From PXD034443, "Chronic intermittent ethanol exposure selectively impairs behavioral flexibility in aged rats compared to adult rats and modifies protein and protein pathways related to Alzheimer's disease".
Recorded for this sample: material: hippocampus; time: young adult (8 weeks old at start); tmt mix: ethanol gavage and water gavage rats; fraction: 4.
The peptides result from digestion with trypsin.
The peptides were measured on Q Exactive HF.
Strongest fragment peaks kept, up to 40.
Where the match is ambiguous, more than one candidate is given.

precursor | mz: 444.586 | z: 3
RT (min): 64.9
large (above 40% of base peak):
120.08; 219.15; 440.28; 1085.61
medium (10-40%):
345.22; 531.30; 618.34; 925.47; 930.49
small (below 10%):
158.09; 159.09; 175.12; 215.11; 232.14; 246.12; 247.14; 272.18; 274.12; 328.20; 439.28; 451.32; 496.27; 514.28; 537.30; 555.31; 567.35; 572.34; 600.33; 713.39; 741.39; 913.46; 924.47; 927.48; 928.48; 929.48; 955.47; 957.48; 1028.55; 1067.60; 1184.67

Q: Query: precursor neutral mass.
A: Computed: 1330.736 Da. Method: (m/z − 1.00728) × 3.

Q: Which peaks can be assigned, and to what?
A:
175.12  y1+ +R
232.14  y2+ +G
345.22  y3+ +I
531.30  y4+ +W
618.34  y5+ +S
158.09  y1-NH3+
215.11  y2-NH3+
328.20  y3-NH3+
514.28  y4-NH3+
600.33  y5-H2O+
246.12  int SW-CO
274.12  int SW
120.08  imm(F)
159.09  imm(W)

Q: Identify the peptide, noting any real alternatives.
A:
1. [+304.2071]-FVYSWIGR	high, 99%